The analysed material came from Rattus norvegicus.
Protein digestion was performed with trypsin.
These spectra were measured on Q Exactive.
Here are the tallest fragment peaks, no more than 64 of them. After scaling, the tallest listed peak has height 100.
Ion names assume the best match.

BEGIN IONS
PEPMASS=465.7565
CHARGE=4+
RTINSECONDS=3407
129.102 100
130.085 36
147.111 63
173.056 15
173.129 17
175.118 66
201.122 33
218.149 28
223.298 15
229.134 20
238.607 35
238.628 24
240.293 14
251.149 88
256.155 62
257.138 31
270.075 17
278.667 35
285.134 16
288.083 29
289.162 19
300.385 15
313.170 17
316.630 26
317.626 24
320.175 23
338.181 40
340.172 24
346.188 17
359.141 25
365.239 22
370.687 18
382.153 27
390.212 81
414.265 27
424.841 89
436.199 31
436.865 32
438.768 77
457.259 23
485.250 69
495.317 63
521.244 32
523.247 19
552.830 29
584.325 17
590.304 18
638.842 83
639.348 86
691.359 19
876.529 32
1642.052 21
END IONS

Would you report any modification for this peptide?
No, nothing to report.

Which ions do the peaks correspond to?
mz,ion
147.111,y1
218.149,y2
365.239,y6++
876.529,y7
438.768,y7++
495.317,y8++
552.830,y9++
638.842,y11++
251.149,b2
338.181,b3
485.250,b4
584.325,b5
436.199,b8++
129.102,y1-H2O
130.085,y1-NH3
201.122,y2-NH3
320.175,b3-H2O
288.083,int GDD
639.348,y11++ 13C

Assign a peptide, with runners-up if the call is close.
LHSFVGDDIFLREIAK
Posterior probability: 99%